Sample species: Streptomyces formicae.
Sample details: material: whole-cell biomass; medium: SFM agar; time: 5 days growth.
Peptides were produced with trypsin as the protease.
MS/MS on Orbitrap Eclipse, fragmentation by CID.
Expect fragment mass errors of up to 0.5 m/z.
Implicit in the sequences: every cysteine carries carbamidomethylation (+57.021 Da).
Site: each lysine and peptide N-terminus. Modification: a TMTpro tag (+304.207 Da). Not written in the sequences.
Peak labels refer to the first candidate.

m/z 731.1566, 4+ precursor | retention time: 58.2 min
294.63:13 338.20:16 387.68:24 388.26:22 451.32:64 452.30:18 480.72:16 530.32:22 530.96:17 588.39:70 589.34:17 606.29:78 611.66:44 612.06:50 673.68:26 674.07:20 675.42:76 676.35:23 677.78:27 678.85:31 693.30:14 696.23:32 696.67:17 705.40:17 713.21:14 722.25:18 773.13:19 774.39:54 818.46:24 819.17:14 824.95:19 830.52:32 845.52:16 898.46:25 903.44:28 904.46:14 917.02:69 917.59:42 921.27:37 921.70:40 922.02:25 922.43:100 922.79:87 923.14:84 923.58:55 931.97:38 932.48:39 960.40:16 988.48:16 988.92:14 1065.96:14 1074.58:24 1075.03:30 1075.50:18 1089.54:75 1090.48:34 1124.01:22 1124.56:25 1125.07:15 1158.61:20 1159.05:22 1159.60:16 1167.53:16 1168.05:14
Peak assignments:
338.20: y3 2+
387.68: y4 2+ or b5 2+
451.32: y1
452.30: y1 M+1
530.32: y7 2+ or y9-H2O 3+
588.39: y2
589.34: y2 M+1
606.29: b3
612.06: y11 3+
675.42: y3
676.35: y3 M+1
774.39: b5 or y4
845.52: y5
903.44: b6
904.46: b6 M+1
917.02: y11 2+
923.14: b12-H2O 2+
931.97: b12 2+
960.40: b7
988.48: b13 2+
1074.58: b15 2+ or y14 2+
1089.54: b8
1090.48: b8 M+1
1124.56: b16 2+
1158.61: y16 2+ or b17-H2O 2+
1167.53: b17 2+
Candidates, best first:
1. EATPAEGEPEKDLTAVSHK [99%]
Formula: C109[13C]21H212N26[15N]6O42 | Calculated monoisotopic mass: 2920.5964 Da | Precursor mass error: +0.3 ppm | Cleavages seen: 10 of 18 | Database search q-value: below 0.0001 | Organism: Streptomyces formicae | Neutral mass: 2920.597 Da | Stretches of unproven order: E1-T3, P4-E6, P9-D12, A15-V16